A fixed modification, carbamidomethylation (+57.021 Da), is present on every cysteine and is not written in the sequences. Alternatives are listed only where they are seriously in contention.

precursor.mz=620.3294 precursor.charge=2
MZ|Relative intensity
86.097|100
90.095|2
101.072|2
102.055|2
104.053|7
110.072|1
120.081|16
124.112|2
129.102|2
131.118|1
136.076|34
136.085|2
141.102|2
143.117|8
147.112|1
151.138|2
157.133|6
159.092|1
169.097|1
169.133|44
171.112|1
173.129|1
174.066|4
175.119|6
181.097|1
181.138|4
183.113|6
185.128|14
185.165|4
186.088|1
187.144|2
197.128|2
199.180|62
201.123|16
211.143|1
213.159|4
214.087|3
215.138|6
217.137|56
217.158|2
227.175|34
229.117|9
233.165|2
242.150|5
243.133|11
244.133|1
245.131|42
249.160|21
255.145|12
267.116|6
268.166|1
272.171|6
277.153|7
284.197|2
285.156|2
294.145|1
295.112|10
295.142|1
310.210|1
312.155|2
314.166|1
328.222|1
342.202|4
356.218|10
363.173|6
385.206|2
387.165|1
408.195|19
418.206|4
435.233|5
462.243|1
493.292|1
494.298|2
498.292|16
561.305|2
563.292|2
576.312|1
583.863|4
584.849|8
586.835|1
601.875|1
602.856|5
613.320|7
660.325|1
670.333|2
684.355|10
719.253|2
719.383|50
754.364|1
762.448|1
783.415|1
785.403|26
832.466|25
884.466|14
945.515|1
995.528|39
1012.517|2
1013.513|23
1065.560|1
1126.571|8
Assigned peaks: imm. L/I at 86.097, imm. Q at 101.072, imm. M at 104.053, imm. Y at 136.076, y_1 at 175.119, int(IV-28) at 185.165, int(GQ) at 186.088, int(IV) at 213.159, a_2 at 217.137, b_2 at 245.131, int(YI-28) at 249.160, y_2-17 at 255.145, int(MY-28) at 267.116, y_2 at 272.171, int(YI) at 277.153, int(VGQ) at 285.156, int(MY) at 295.112, b_3 at 408.195, y_3-17 at 418.206, y_3 at 435.233, y_4 at 563.292, y_6 at 719.383, y_7 at 832.466, y_8 at 995.528, y_9 at 1126.571
Proposed peptides:
  IMYIVGQYPR	very high, 99%
Modified residues: none; Molecular formula: C58H90N14O14S; Precursor mass error: -3.2 ppm; Bond coverage: 8 of 9

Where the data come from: Sample origin: Homo sapiens. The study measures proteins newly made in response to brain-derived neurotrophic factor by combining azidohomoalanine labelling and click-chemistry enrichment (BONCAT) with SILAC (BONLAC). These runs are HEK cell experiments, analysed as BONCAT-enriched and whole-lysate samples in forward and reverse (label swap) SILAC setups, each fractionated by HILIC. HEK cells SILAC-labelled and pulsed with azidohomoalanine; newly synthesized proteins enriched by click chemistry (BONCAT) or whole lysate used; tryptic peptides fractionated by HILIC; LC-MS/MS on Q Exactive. The sample: material: cultured cells; fraction: HILIC fraction 6. For these spectra the fragmentation method was HCD.